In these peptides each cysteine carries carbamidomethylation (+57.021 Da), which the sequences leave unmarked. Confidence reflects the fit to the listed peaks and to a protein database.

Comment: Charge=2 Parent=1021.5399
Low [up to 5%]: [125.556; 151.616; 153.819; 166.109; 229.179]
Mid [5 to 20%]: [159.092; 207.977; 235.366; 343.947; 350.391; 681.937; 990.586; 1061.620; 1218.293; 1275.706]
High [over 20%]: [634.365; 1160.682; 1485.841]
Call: GPWSEPLDVATIAAPPPAPR
Posterior probability: 90%
PTMs: none | Chemical formula: C94H144N24O27 | Calculated monoisotopic mass: 2041.0633 Da | Matched intensity: 75% | Bond coverage: 6 of 19 | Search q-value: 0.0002 | Protein match: Fibronectin type-III domain-containing protein 3a isoform X1 (LOC113501482, A0A7E5WE53) | Species: Trichoplusia ni | Neutral mass: 2041.065 Da
Assigned peaks:
- imm W, 159.092
- y6+, 634.365
- y10+, 990.586
- y11+, 1061.620
- y12+, 1160.682
- y13+, 1275.706
- y15+, 1485.841

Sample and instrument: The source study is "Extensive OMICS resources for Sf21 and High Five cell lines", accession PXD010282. Organisms in this study: Spodoptera frugiperda and Trichoplusia ni. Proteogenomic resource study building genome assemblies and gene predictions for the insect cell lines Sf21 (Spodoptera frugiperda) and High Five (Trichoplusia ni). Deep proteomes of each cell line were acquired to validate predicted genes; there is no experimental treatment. Conditions of this sample: strain: High Five; material: cells; extract: tryptic peptides, high pH reversed-phase prefractionated; method: MaxQuant Andromeda peak list, HCD FTMS. Proteolytic enzyme: trypsin. Fragment m/z values are singly charged equivalents where a charge could be assigned, and as recorded otherwise.